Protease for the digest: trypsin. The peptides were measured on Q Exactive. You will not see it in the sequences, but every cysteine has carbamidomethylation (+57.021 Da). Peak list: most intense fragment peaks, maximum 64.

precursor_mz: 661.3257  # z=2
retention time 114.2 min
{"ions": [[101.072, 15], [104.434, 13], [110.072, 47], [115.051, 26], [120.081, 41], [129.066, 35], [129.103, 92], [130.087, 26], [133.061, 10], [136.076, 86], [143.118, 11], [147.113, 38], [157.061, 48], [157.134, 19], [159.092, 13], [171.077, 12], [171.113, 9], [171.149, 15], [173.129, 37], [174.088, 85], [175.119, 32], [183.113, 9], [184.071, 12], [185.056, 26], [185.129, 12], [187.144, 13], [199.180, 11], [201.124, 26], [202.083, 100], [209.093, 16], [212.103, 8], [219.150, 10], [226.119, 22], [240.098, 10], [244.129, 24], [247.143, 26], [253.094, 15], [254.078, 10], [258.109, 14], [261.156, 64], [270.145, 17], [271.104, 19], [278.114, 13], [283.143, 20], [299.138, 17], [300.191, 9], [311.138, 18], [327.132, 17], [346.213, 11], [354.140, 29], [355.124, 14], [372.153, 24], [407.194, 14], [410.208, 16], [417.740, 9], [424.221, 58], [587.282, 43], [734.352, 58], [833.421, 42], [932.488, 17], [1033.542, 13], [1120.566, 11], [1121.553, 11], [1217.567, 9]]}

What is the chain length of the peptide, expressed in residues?
Peptide length = 11 residues.

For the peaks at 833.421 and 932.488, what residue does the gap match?
Between the peaks lies a gap of 99.067, matching valine (V), for which the residue mass is 99.068.

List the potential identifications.
NSSTVVFYYNK
Probability: 99%
Also possible: n/a

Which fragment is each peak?
202.083 → b2
129.103 → y1-H2O
136.076 → Imm-Y
174.088 → a2
261.156 → y2
424.221 → y3
734.352 → y5
587.282 → y4
833.421 → y6
120.081 → Imm-F
147.113 → y1
173.129 → internal TV-CO
247.143 → internal VF
185.056 → b2-NH3
130.087 → y1-NH3
201.124 → internal TV
372.153 → b4-H2O
244.129 → y2-NH3
283.143 → internal FY-CO
271.104 → b3-H2O
311.138 → internal FY
932.488 → y7
327.132 → internal YY
299.138 → internal YY-CO
410.208 → internal VFY
407.194 → y3-NH3
278.114 → internal YN
1033.542 → y8
184.071 → b2-H2O
346.213 → internal VVF
1120.566 → y9
219.150 → internal VF-CO
300.191 → internal TVV
183.113 → internal TV-H2O

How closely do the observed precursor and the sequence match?
We calculate m/z 661.3248, so the error is +1.4 ppm.

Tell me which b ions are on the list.
b2.